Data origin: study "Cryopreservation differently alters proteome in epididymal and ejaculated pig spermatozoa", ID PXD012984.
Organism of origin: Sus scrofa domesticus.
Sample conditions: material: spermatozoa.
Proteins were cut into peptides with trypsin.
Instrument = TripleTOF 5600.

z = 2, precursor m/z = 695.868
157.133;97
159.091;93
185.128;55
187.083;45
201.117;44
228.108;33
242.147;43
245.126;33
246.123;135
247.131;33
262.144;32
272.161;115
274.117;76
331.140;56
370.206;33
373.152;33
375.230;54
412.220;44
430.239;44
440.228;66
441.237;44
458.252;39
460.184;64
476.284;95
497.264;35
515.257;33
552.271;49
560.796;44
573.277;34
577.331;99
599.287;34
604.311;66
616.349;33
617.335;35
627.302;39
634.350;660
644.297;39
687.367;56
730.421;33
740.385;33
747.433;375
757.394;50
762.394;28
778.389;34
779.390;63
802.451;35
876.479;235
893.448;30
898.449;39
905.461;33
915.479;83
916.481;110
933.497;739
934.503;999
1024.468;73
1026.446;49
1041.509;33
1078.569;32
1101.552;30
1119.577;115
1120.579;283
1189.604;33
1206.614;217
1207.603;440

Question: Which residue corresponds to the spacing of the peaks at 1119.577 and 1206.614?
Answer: Observed difference: 87.037. Matching residue: serine (S). Residue mass: 87.032.

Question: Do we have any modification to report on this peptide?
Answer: No.

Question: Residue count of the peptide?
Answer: The peptide is 13 residues long.

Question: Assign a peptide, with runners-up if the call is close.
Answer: ALSWGELGTTLSR (prob. 0.99)

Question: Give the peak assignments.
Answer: 375.230 (y3), 476.284 (y4), 577.331 (y5), 634.350 (y6), 747.433 (y7), 876.479 (y8), 933.497 (y9), 1119.577 (y10), 1206.614 (y11), 185.128 (b2), 272.161 (b3), 515.257 (b5), 644.297 (b6), 757.394 (b7), 245.126 (y2-17), 616.349 (y6-18), 617.335 (y6-17), 730.421 (y7-17), 915.479 (y9-18), 916.481 (y9-17), 458.252 (y9-18^2), 1101.552 (y10-18), 1189.604 (y11-17), 440.228 (b4-18), 157.133 (a2), 687.367 (precursor-17^2), 246.123 (int(SW-28)), 274.117 (int(SW)), 331.140 (int(SWG)), 373.152 (int(WGE)), 460.184 (int(SWGE)), 159.091 (Imm-W)

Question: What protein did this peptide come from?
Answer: IQ domain-containing protein N (A0A8D0XMN2), residues 1312 to 1324 (other genes whose proteins hold it: 9).